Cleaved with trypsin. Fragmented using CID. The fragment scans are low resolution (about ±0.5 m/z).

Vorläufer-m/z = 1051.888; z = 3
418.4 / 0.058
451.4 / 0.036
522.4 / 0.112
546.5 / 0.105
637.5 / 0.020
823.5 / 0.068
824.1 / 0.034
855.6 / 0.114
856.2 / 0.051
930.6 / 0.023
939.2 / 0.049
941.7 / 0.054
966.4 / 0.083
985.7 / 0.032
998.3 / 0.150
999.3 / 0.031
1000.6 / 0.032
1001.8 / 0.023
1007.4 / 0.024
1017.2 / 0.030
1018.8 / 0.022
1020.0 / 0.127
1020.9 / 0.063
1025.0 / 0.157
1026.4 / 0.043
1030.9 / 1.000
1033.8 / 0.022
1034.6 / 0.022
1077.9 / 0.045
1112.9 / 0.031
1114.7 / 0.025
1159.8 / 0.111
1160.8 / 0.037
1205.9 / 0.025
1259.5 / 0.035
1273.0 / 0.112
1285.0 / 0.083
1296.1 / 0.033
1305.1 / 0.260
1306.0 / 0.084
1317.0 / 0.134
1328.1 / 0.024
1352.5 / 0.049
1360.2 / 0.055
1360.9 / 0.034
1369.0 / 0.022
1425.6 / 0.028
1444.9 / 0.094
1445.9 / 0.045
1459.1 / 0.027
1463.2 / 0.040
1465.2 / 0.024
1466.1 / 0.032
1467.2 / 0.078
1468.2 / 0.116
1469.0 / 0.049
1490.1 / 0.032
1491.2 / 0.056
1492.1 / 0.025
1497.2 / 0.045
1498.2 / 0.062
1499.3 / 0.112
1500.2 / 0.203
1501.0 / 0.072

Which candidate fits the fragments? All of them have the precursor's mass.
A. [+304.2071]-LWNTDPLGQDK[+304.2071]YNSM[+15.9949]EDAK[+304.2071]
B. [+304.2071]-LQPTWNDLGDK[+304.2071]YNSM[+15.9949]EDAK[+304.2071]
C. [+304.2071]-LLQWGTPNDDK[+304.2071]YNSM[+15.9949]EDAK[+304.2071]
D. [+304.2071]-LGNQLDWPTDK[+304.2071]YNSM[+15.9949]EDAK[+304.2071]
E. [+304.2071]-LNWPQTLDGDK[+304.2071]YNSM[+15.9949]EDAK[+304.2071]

B. The counts of b and y ions that match are 15 for A, 24 for B, 15 for C, 15 for D and 18 for E.

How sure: very strong, 99%
Matched peaks:
b1	418.4
y1	451.4
y2	522.4
b2	546.5
y3	637.5
y9++	855.6
b5	930.6
b11++	939.2
y11++	941.7
y12++	998.3
y6	1000.6
y6 13C	1001.8
b13++	1077.9
y7	1114.7
b7	1159.8
b7 13C	1160.8
y15++	1205.9
b16++	1259.5
b8	1273.0
y17++	1305.1
b17++	1317.0
b18++	1352.5
y18++	1369.0
b10	1444.9
b10 13C	1445.9